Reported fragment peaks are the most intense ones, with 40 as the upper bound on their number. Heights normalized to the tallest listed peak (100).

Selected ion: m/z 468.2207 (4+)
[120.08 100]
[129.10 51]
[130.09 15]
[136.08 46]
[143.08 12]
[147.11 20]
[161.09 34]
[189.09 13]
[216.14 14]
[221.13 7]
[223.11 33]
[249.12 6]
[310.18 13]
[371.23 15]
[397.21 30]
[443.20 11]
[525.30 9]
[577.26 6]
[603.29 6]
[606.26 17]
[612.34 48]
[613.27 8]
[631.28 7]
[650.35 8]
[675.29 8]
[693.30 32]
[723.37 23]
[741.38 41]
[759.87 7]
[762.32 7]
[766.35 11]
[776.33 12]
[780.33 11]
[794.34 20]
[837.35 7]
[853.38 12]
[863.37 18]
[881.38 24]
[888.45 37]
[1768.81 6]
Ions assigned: y1 +K = 147.11; y2 +Y = 310.18; y3 +S = 397.21; y4 +K = 525.30; y5 +S = 612.34; y6 +E = 741.38; y7 +F = 888.45; y13²⁺ = 759.87; y15 +SY = 1768.81; b2 +TS = 189.09; b7 = 794.34; b8 +S = 881.38; y1-H2O = 129.10; y1-NH3 = 130.09; y6-H2O = 723.37; b7-H2O = 776.33; b8-H2O = 863.37; b15-H2O²⁺ = 853.38; a2 = 161.09; a7 = 766.35; internal SK = 216.14; internal TF-CO = 221.13; internal TF = 249.12; internal NRGD = 443.20; F immonium = 120.08; Y immonium = 136.08
Best candidate: TSYNRGDSTFESKSYK
Match confidence: firm
Next best: none found
Modified residues: none
Elemental formula: C80H120N22O30
Calculated mass: 1868.8541 Da
Mass error: -0.2 ppm
Bonds covered: 12 of 15
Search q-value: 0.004
Organism: Homo sapiens
Measured neutral mass: 1868.854 Da
Order not fixed by the main ion series: N4-D7

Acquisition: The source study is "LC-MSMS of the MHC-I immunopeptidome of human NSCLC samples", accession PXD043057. Sample from Homo sapiens. Proteogenomic study of the MHC class I immunopeptidome of primary non-small cell lung cancer tumors, using sample-specific RNA-seq databases to identify MHC I-associated peptides and classify them as mutated or unmutated tumor antigens. All runs are tumor samples from individual patients, some injected twice, with no treatment or control groups. The sample: material: lung tumor tissue; clinical group: non-small cell lung carcinoma; extract: MHC class I immunoprecipitation (W6/32), eluted peptides. Digestion enzyme: none used. The measurements were made on orbitrap.